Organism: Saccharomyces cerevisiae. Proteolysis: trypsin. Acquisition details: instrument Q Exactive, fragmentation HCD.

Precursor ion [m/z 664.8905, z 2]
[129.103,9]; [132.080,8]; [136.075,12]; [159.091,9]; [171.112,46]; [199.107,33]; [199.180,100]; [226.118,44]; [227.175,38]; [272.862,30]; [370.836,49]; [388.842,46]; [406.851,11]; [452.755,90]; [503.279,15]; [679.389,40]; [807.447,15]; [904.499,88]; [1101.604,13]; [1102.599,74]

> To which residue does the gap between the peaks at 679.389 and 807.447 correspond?
Observed 128.058, residue mass 128.059, matched to glutamine (Q).

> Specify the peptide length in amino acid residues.
11 residues in total.

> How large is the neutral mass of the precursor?
Multiplying (m/z − 1.00728) by 2 gives a neutral mass of 1327.766 Da.

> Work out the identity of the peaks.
[(171.112, "internal PT-CO"), (199.107, "internal PT"), (199.180, "a2"), (226.118, "internal PQ"), (227.175, "b2"), (452.755, "y7++"), (503.279, "y8++"), (679.389, "y5"), (807.447, "y6"), (904.499, "y7"), (1102.599, "y9")]

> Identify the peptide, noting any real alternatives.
{"LIPTPQFFPLR": 0.99}

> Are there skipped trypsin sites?
Missed sites: 0.